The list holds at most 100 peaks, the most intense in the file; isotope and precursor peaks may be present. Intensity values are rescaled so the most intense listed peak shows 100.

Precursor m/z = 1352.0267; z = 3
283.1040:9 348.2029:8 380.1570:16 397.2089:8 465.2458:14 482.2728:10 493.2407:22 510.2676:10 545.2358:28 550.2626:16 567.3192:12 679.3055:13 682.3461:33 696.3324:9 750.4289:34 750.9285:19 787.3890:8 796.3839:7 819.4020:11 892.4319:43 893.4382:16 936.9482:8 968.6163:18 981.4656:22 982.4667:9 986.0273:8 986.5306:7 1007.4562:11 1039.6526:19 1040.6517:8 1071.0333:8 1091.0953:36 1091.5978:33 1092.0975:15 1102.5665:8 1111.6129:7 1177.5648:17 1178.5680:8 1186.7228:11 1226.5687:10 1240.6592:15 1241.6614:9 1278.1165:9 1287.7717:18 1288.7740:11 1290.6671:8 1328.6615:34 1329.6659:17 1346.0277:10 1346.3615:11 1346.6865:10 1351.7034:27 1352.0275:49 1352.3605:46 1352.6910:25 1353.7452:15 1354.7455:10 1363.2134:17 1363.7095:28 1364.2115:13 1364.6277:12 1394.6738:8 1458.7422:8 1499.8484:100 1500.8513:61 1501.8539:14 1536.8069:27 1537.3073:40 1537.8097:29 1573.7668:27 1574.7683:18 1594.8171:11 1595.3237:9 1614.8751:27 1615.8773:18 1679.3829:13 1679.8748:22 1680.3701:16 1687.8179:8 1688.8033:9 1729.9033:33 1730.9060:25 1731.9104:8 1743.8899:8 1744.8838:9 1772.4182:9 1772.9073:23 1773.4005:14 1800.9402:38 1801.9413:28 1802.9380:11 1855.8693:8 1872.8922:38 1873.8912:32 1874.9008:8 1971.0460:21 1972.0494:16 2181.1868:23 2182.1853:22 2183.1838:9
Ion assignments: none
Rank 1: unassigned
Precursor neutral mass: 4053.058 Da

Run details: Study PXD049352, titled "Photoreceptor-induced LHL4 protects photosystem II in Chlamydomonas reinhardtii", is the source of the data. The analysed material came from Chlamydomonas reinhardtii. The peptides come from proteins digested with trypsin. The spectra were recorded on Orbitrap Exploris 480.